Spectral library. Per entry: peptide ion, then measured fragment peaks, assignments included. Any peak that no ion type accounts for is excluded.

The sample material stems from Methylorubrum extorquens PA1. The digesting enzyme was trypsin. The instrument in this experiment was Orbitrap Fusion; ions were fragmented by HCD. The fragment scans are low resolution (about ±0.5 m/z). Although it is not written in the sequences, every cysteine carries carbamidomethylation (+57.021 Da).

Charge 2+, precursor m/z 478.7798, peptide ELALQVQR
175.02 370 y1
215.16 638 a2
225.07 162 b2-H2O
243.09 205 b2
286.18 82 a3
296.19 116 b3-H2O
303.16 334 y2
314.13 196 b3
322.20 112 y5(2+)
402.18 580 y3
403.27 66 y3+i
409.22 166 b4-H2O
530.32 999 y4
531.40 240 y4+i
643.42 433 y5
644.46 98 y5+i
714.43 757 y6
715.45 245 y6+i
Match confidence: 0.99

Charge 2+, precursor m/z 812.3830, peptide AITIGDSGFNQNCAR
157.15 577 a2 or y1-H2O
175.15 272 y1
185.17 454 b2
268.14 416 b3-H2O
286.07 879 b3
381.17 273 b4-H2O
456.33 184 b5
520.27 363 y4
631.32 214 y5-NH3
648.39 254 y5
658.48 150 b7
762.43 599 y6
909.51 337 y7
966.55 851 y8
1053.45 490 y9
1168.59 634 y10
1225.49 999 y11
1226.51 255 y11+i
1338.64 208 y12
Match confidence: 0.99

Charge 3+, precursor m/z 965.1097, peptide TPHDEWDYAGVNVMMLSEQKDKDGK
171.11 29 a2
204.07 91 y2
319.17 47 y3
447.29 30 y4
562.34 39 y5
690.38 23 y6
899.57 999 y23(3+)
959.56 102 p-H2O(3+)
1007.46 82 y18(2+)
1034.57 43 y9
1064.81 41 y19(2+)
1147.77 25 y10
1409.78 32 y12
Match confidence: 0.99